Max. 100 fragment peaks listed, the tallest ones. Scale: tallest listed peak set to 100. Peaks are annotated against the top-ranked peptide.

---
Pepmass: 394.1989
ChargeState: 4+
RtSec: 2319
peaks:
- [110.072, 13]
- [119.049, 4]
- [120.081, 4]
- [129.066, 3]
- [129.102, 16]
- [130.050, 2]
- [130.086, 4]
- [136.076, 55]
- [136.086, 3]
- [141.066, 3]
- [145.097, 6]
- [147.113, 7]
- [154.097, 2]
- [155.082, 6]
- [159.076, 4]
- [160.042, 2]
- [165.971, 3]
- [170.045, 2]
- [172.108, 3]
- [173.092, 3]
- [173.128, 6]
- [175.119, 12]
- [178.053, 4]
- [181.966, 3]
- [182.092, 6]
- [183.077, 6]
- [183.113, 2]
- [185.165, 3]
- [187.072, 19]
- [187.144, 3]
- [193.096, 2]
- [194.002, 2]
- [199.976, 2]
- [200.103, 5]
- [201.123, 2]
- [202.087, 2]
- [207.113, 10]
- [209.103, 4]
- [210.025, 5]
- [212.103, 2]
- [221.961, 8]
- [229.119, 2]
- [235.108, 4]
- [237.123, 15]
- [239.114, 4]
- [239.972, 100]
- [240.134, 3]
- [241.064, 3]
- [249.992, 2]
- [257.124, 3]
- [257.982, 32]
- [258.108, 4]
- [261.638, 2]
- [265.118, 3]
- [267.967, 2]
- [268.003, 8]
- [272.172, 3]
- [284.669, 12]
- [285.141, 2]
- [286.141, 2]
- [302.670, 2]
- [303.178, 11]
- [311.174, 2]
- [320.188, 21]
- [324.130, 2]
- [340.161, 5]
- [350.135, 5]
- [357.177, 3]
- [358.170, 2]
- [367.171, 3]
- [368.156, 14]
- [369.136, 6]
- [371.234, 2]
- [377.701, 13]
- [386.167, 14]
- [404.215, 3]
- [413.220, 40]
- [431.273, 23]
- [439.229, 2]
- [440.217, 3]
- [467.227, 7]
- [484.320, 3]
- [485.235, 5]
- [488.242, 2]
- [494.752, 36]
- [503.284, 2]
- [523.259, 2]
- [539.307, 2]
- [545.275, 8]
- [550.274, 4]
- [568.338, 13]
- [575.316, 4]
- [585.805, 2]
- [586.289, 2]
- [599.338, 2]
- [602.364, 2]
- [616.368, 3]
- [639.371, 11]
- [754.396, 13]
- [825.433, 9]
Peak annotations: {"imm(Y)": 136.076, "y7++": 413.220, "y8++": 494.752, "y3+": 431.273, "y5++": 320.188, "GE internal": 187.072, "TY-CO internal": 237.123, "b4+": 386.167, "b4-H2O+": 368.156, "y6++": 377.701, "y6+": 754.396, "imm(H)": 110.072, "y1+": 175.119, "y4++": 284.669, "y5+": 639.371, "y2+": 303.178, "YA-CO internal": 207.113, "y7+": 825.433, "y9++": 545.275, "b13+++": 467.227, "b2-H2O+": 182.092, "b2-NH3+": 183.077, "VT-CO internal": 173.128, "b2+": 200.103, "b5+": 485.235, "YAD internal": 350.135, "b3-H2O+": 239.114, "YA internal": 235.108, "GE-CO internal": 159.076, "AGE internal": 258.108, "AH internal": 209.103, "a2+": 172.108, "y7-H2O++": 404.215, "AGEV internal": 357.177, "TY internal": 265.118, "AG internal": 129.066, "b3+": 257.124, "VT internal": 201.123, "EV internal": 229.119, "y10-H2O++": 585.805, "GEV internal": 286.141, "VT-H2O internal": 183.113, "DAH internal": 324.130, "b6+": 586.289, "a4+": 358.170}
Candidates:
1. QAGEVTYADAHKQR | near certain
Chemical formula: C66H104N22O23; Monoisotopic mass: 1572.7645 Da; Precursor mass error: +1.3 ppm; Bond coverage: 12 of 13; Protein's organism: Drosophila melanogaster

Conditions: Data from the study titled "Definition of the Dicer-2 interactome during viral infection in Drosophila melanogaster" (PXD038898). The specimen is from Drosophila melanogaster. The sample: material: whole adult flies; extract: anti-GFP immunoprecipitate. Enzyme used for proteolysis: trypsin. The mass spectrometer used for acquisition was Q Exactive.